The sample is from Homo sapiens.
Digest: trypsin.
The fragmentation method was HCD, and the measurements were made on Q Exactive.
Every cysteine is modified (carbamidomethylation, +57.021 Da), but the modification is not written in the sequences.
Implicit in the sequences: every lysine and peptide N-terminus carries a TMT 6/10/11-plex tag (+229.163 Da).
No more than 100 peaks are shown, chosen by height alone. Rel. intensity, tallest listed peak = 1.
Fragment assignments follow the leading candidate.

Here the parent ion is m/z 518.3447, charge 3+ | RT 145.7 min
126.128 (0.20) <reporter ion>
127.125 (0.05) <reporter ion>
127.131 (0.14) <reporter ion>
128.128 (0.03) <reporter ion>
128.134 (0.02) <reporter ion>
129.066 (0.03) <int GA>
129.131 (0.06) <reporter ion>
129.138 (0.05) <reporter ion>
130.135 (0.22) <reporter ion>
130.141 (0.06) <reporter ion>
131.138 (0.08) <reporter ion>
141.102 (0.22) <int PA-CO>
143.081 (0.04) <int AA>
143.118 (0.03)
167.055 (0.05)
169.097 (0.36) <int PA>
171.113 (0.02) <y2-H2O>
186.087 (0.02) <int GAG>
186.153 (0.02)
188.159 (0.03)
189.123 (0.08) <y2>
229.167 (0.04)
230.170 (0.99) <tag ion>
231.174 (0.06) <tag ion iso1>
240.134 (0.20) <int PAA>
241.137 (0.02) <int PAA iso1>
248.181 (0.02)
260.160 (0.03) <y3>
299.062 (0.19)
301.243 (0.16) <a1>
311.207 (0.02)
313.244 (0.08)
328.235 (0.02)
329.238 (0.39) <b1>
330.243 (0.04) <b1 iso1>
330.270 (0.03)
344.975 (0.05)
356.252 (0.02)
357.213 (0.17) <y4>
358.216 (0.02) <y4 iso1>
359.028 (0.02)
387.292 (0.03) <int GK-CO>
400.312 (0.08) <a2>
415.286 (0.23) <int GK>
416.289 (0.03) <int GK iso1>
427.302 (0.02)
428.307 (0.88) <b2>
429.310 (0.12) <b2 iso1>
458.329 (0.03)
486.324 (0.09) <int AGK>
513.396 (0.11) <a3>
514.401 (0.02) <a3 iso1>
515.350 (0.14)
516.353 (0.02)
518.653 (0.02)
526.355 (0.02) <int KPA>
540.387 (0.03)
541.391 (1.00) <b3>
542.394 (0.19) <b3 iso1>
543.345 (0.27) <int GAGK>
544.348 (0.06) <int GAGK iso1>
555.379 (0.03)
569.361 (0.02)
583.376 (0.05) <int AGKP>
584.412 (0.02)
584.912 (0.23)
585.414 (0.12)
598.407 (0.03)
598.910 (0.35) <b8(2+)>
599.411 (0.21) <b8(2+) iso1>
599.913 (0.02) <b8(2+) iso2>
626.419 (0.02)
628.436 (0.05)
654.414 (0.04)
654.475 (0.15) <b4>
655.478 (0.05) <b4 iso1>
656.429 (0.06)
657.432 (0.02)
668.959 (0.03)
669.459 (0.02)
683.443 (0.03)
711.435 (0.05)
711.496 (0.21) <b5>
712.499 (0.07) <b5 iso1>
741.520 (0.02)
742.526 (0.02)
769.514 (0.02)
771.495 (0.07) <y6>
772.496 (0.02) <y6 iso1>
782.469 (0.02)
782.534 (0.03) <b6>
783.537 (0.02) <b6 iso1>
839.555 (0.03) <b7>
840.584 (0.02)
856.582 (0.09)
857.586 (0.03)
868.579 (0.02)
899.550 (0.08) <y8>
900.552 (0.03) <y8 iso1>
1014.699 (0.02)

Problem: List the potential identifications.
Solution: VVIIGAGKPAAV
Match probability: 99%

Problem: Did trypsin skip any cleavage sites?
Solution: Missed cleavages: none.

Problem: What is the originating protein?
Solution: Neutral alpha-glucosidase AB (GANAB, Q14697), residues 892 to 903.

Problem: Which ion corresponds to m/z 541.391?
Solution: Identity of m/z 541.391: b3 - the first 3 residues (VVI), charge 1+.

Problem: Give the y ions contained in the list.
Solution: y2, y3, y4, y6 and y8.